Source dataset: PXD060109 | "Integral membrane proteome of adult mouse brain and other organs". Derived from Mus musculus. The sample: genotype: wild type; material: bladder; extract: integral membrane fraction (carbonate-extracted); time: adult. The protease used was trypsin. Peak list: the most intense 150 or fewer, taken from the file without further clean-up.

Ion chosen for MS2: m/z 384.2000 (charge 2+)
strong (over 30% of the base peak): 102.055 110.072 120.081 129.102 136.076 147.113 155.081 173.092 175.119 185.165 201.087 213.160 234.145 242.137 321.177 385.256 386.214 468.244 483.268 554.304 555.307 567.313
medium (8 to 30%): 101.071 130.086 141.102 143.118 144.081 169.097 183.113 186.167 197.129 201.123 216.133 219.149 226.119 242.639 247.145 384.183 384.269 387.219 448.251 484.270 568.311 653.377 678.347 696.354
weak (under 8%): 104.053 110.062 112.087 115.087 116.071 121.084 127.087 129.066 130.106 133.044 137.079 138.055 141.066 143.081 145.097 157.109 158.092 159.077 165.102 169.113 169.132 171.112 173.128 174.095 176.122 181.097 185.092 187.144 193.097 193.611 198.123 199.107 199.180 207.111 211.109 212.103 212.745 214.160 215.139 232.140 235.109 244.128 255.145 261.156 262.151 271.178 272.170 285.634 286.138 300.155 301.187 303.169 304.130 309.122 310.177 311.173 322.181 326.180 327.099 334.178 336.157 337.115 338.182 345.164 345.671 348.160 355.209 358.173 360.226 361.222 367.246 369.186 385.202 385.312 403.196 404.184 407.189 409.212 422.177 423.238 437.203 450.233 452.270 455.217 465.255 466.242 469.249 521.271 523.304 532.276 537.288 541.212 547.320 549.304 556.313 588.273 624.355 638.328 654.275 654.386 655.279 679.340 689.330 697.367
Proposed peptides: {"AEVFSSK": "99%"}
Mods: none
Mass error: -0.9 ppm
Share of listed intensity explained: 37%
Cleavages seen: 6 of 6
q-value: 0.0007
Protein: Uroplakin-3a (Upk3a, Q9JKX8)
Residues: 278-284
Annotation: 173.092 -> a2, 567.313 -> y5, 201.087 -> b2, 129.102 -> y1-H2O, 321.177 -> y3, 468.244 -> y4, 120.081 -> imm F, 102.055 -> imm E, 147.113 -> y1, 234.145 -> y2, 130.086 -> y1-NH3, 696.354 -> y6, 216.133 -> y2-H2O, 568.311 -> y5 M+1, 678.347 -> y6-H2O, 549.304 -> y5-H2O, 322.181 -> y3 M+1, 450.233 -> y4-H2O, 469.249 -> y4 M+1, 300.155 -> b3, 303.169 -> y3-H2O, 334.178 -> int VFS, 174.095 -> a2 M+1, 130.106 -> y1-H2O M+1, 121.084 -> imm F M+1
Further peaks fit a co-eluting peptide: IVAPPGGR (2+, m/z 383.73): 175.119 -> y1, 213.160 -> b2, 232.140 -> y2, 386.214 -> y4, 483.268 -> y5, 554.304 -> y6, 653.377 -> y7